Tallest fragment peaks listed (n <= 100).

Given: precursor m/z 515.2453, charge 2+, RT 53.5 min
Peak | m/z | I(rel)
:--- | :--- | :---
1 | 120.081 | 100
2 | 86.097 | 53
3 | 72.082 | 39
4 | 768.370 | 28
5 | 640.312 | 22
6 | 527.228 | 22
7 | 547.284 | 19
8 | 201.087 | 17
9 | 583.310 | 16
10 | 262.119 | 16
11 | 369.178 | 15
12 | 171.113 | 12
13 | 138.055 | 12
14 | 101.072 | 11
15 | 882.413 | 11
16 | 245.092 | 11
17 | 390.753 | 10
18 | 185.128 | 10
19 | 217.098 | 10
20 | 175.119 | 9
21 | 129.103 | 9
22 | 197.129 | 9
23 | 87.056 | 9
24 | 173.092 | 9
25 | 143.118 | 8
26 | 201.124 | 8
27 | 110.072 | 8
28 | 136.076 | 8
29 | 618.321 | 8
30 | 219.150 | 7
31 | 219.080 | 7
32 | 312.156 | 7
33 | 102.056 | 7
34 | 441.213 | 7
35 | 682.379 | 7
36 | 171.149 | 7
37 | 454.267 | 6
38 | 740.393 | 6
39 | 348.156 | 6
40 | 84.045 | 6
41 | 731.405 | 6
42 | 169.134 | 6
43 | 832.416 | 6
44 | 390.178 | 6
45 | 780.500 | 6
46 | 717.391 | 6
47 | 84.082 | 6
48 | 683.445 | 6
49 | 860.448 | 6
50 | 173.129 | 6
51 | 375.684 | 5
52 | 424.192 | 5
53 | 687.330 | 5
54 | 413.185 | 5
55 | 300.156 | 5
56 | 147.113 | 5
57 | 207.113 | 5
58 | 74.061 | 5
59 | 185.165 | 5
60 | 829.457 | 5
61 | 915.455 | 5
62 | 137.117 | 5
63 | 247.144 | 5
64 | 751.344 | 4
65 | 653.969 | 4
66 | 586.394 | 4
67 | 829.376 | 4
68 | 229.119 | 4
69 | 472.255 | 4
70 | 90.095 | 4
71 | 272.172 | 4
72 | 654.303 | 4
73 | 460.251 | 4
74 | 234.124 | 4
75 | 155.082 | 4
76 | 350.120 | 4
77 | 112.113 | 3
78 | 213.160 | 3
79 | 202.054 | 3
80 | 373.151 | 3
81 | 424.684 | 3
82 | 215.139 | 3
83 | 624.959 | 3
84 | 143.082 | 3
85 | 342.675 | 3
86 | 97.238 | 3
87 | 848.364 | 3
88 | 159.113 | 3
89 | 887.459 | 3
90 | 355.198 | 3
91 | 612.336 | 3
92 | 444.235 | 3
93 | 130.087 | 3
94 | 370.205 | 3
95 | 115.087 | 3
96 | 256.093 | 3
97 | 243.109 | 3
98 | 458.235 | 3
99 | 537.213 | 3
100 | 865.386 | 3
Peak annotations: imm. F (120.08); imm. L/I (86.10); y5 (768.37); y4 (640.31); y3 (527.23); b2 (262.12); imm. Q (101.07); y6 (882.41); b2-17 (245.09); y1 (185.13); imm. N (87.06); imm. Q-17 (84.05); b3 (390.18); y2 (413.19); y5-17 (751.34); a2 (234.12); b3-17 (373.15); y6-17 (865.39)
ID: FNQLNC[+125.0477]R[+10.0083] [0.99]
Mods: N-ethylmaleimide on C6 and a heavy SILAC label on R7
Intensity explained: 39%
Protein: LD20423p (Dmel\CG9641, Q9VQJ6)
Position in protein: 405-411
Protein's organism: Drosophila melanogaster
Measured neutral mass: 1028.476 Da
Order taken from the database: none

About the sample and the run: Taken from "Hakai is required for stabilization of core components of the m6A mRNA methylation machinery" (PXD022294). Derived from Drosophila melanogaster. Recorded for this sample: strain: S2R+; material: cells; silac mix: Hakai knockdown (heavy) vs lacZ control knockdown (light), forward. Cleavage enzyme: trypsin. Fragmentation by HCD; spectra measured on Q Exactive Plus.